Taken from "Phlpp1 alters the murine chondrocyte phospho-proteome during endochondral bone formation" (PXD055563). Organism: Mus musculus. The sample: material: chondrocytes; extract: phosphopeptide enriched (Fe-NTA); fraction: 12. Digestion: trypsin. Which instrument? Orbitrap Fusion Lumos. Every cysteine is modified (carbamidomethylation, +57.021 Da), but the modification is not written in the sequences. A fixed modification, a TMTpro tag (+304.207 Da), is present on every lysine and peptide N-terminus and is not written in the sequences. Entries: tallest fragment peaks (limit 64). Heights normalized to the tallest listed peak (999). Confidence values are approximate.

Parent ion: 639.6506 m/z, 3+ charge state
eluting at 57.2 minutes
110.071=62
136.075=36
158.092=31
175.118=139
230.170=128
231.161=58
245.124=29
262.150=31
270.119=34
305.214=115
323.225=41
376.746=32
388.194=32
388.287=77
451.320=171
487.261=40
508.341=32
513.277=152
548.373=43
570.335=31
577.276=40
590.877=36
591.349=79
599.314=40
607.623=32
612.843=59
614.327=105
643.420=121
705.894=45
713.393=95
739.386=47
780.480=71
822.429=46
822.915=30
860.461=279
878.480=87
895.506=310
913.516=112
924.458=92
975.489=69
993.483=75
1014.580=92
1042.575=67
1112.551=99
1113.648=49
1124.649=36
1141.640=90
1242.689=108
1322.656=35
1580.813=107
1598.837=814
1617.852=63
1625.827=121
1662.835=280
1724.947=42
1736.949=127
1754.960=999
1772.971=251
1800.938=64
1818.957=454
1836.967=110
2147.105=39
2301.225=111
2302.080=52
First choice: RLS(ph)HDFVTPAM(ox)SR
Chance of being right: 99%
Other candidates: none
Modified residues: phosphorylation on S3 and oxidation on M11 | Elemental formula: C73[13C]7H131N22[15N]2O26PS | Calculated monoisotopic mass: 1915.9300 Da | Precursor error: -0.0 ppm | Matched intensity: 31% | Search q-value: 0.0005 | Observed mass: 1915.930 Da
Annotated peaks: 110.071: imm H; 158.092: y1-NH3; 175.118: y1; 231.161: b1^2; 245.124: y2-NH3; 262.150: y2; 305.214: intact tag; 513.277: y5-CH4SO; 577.276: y5; 614.327: y6-CH4SO; 643.420: b3-H3PO4; 705.894: b10-H3PO4^2; 713.393: y7-CH4SO; 780.480: b4-H3PO4; 860.461: y8-CH4SO; 895.506: b5-H3PO4; 924.458: y8; 975.489: y9-CH4SO; 993.483: b5; 1042.575: b6-H3PO4; 1112.551: y10-CH4SO; 1141.640: b7-H3PO4; 1242.689: b8-H3PO4; 1322.656: b8-H2O